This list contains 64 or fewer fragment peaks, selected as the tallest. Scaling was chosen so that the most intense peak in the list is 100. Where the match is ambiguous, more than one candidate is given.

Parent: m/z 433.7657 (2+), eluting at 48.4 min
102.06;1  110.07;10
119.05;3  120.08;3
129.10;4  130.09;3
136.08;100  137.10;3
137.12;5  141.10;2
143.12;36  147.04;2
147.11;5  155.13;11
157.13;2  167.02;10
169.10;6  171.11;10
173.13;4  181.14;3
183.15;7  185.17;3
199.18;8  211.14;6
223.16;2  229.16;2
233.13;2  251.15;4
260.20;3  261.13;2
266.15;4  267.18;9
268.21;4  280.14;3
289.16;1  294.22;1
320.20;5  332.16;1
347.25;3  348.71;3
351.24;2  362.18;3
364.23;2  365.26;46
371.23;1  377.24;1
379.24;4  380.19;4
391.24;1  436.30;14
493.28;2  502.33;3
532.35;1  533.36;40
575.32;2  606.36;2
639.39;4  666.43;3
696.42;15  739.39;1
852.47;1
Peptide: GLYPAPLK[+8.0142]
How sure: 0.99
Backbone bonds with an ion: 6 of 7
Taxon: Homo sapiens
Stretches of unproven order: G1-L2
Annotation:
Y immonium: 136.08
y1-H2O: 137.12
internal-PA-CO: 141.10
a2: 143.12
y1: 155.13
internal-PA: 169.10
b2: 171.11
internal-PL-CO: 183.15
internal-PL: 211.14
internal-YP-CO: 233.13
internal-YP: 261.13
internal-PAP: 266.15
y5²⁺: 267.18
y2: 268.21
internal-YPA: 332.16
y3-H2O: 347.25
y6²⁺: 348.71
y3: 365.26
internal-PAPL: 379.24
y4: 436.30
y5: 533.36
y6: 696.42

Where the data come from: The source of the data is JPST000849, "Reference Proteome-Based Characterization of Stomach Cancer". Sample source (organism): Homo sapiens. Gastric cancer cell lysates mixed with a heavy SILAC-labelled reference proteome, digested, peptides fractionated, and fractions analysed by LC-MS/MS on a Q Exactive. The digesting enzyme was trypsin. Spectra were recorded on Q Exactive using HCD fragmentation.